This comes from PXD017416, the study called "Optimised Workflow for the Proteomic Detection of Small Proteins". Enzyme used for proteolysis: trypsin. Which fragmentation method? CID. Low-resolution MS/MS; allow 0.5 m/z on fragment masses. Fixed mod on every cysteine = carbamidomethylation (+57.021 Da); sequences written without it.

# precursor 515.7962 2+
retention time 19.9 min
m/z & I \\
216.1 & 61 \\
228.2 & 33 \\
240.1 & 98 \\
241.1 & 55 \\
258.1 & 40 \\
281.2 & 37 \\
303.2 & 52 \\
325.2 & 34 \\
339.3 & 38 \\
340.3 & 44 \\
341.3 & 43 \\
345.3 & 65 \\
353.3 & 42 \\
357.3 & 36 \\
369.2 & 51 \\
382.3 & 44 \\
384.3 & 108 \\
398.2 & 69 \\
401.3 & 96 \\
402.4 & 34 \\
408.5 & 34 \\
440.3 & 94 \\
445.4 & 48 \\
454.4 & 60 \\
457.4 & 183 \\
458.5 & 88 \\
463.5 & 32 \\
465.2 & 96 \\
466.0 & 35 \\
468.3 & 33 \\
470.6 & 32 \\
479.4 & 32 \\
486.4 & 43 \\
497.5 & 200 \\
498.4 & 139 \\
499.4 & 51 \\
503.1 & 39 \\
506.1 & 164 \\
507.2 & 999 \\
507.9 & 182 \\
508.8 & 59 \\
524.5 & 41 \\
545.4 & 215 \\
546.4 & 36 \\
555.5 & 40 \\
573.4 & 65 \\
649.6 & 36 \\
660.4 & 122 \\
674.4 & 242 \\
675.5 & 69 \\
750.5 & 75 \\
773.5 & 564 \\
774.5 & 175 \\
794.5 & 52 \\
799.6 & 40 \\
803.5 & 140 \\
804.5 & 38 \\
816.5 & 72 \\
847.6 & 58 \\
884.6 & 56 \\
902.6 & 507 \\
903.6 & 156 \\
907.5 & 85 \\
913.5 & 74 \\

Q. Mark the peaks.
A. y3+ = 345.3; y5+ = 545.4; y6+ = 674.4; y7+ = 773.5; y8+ = 902.6; b3+ = 357.3; b4+ = 486.4; b5+ = 573.4; b7+ = 799.6; y8-H2O+ = 884.6; b2-H2O+ = 240.1; b3-H2O+ = 339.3; b3-NH3+ = 340.3; b4-H2O+ = 468.3; precursor-H2O++ = 507.2; y5+ isotope = 546.4; y6+ isotope = 675.5; y7+ isotope = 774.5; y8+ isotope = 903.6

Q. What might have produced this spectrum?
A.
1) KEVESLIGR	99%

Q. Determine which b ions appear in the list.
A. b3, b4, b5 and b7.

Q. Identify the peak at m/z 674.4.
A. m/z 674.4 = y6+; the last 6 residues (ESLIGR), charge 1+.

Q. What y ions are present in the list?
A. y3, y5, y6, y7 and y8.